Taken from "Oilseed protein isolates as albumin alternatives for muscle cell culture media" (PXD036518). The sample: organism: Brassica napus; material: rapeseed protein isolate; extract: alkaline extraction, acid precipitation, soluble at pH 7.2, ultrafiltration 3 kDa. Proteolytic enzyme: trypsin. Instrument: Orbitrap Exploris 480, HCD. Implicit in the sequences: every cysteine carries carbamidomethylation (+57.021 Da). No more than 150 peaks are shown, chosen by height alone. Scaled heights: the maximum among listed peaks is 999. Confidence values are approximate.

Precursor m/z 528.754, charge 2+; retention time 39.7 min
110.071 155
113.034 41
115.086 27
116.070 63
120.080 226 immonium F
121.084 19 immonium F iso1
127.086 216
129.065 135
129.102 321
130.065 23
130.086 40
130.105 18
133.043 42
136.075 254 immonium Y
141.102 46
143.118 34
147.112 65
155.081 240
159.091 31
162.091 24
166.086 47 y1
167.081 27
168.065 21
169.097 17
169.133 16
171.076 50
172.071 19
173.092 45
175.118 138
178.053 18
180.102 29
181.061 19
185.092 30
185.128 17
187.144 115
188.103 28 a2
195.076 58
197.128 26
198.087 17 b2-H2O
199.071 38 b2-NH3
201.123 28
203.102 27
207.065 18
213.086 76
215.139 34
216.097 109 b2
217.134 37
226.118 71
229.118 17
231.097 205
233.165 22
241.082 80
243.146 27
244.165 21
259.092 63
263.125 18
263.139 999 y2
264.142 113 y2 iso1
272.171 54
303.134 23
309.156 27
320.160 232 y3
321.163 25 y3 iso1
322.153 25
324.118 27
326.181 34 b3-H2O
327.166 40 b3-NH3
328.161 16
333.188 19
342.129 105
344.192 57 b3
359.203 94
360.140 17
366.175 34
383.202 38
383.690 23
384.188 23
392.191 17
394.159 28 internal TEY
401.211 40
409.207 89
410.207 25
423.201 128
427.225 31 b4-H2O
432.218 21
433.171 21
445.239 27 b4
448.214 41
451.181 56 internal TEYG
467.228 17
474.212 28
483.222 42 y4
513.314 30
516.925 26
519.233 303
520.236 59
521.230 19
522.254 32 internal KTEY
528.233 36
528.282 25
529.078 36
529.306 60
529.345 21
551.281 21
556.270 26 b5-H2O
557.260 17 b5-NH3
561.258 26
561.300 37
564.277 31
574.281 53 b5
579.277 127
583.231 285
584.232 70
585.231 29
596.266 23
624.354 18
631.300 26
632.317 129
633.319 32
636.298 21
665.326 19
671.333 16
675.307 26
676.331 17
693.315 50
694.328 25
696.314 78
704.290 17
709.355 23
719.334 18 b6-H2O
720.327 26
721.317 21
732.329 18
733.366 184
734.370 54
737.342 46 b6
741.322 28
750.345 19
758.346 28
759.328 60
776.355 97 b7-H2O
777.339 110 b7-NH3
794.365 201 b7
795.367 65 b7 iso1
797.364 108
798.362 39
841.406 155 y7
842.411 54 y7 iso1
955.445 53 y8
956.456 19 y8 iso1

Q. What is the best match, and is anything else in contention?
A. TNKTEYGPF (confidence 99%)

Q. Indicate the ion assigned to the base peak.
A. The peak at m/z 263.139 comes from y2, that is, the last 2 residues (PF), charge 1+.

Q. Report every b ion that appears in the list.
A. b2, b3, b4, b5, b6 and b7.

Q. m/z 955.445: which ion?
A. That's y8 at m/z 955.445, in other words the last 8 residues (NKTEYGPF), charge 1+.

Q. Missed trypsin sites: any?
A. It contains 1, located after K3.